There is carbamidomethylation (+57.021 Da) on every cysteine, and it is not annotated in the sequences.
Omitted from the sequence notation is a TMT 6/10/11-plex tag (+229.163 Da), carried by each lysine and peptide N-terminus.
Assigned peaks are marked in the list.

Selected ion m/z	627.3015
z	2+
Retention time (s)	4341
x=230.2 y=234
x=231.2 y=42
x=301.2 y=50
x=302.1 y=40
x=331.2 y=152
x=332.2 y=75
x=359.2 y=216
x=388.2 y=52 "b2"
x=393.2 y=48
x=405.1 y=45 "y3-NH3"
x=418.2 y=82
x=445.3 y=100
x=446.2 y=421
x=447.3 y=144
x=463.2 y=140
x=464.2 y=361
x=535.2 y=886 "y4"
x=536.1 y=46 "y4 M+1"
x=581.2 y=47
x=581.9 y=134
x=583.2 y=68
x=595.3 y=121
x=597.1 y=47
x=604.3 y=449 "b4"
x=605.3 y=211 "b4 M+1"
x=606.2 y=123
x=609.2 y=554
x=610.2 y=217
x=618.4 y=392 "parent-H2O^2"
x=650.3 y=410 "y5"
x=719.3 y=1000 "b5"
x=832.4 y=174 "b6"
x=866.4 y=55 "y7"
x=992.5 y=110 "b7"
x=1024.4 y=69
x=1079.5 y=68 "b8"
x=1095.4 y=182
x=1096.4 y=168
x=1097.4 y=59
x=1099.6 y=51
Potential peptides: {"GTTDDLCSR": "99%"}
PTMs: only the fixed ones
Monoisotopic mass: 1252.5921 Da
Error: -2.9 ppm
Cleavages seen: 6 of 8
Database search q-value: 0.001
Neutral mass: 1252.588 Da
Cleavage: one end was not made by the enzyme
Residues whose order the peaks leave open: G1-T2, T3-D4

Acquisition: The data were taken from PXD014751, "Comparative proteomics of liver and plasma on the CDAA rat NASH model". Sample from Rattus norvegicus. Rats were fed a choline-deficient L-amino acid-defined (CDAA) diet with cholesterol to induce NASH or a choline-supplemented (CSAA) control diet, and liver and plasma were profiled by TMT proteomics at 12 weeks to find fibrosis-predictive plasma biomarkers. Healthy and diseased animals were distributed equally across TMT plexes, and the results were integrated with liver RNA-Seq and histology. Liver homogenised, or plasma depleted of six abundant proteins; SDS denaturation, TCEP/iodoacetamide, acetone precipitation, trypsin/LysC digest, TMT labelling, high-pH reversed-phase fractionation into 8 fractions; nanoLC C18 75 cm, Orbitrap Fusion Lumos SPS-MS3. Sample details: strain: Han Wistar (RjHan:WI); time: 12 weeks on diet; diet: CDAA and CSAA animals mixed in one TMT plex. Peptides were generated by digestion with trypsin. Tandem mass spectra were obtained on Orbitrap Fusion Lumos by means of CID fragmentation. MS2 resolution: low (0.5 m/z tolerance).